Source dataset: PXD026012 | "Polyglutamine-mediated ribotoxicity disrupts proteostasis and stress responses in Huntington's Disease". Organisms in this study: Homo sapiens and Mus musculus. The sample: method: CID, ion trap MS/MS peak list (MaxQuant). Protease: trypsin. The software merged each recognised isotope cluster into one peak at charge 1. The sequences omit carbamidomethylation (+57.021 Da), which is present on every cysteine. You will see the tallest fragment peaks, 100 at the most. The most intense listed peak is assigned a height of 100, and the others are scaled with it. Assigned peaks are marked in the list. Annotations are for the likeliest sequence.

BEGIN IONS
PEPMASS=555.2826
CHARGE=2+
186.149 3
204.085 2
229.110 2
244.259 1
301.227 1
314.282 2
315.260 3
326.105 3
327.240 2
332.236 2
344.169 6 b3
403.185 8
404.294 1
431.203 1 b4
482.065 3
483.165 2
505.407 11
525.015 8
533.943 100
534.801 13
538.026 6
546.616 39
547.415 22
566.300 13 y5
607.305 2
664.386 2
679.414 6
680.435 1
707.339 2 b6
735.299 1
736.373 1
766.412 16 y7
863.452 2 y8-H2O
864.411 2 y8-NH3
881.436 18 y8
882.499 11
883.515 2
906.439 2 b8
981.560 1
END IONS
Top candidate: [Carbamyl]-GKDSLYAQGK [60%] / GK[Carbamyl]DSLYAQGK [30%]
These differ only in where the modification sits.
Neutral mass: 1108.551 Da